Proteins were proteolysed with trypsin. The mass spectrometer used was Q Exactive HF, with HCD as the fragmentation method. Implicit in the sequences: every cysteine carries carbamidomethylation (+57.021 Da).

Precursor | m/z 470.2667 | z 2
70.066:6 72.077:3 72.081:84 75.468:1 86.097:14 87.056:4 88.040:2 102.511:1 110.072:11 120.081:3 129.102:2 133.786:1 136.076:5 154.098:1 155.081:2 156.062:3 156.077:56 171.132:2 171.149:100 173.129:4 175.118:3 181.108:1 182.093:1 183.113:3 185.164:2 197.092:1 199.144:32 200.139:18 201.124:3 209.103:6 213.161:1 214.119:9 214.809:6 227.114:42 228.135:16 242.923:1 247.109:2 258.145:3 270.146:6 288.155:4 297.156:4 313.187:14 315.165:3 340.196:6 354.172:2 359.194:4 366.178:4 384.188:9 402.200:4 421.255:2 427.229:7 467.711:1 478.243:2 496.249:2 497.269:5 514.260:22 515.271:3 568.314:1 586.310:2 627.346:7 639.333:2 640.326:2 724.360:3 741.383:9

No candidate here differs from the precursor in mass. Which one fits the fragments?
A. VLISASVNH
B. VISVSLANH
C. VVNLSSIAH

C, namely VVNLSSIAH. The matched b and y ions number 2 for A, 2 for B and 10 for C.

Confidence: 99%
Interpreted peaks: y1 at 156.077 | y2 at 227.114 | y3 at 340.196 | y4 at 427.229 | y4++ at 214.119 | y5 at 514.260 | y6 at 627.346 | y7 at 741.383 | b2 at 199.144 | b3 at 313.187 | y2-H2O at 209.103 | y5-H2O at 496.249 | y7-NH3 at 724.360 | a2 at 171.149 | int LS-CO at 173.129 | int LS-H2O at 183.113 | int NL-CO at 200.139 | int LS at 201.124 | int NL at 228.135 | int LSS-H2O at 270.146 | int LSS at 288.155 | int NLS-H2O at 297.156 | int NLS at 315.165 | int SSIA at 359.194 | int NLSS at 402.200 | imm. V at 72.081 | imm. L/I at 86.097 | imm. N at 87.056 | imm. H at 110.072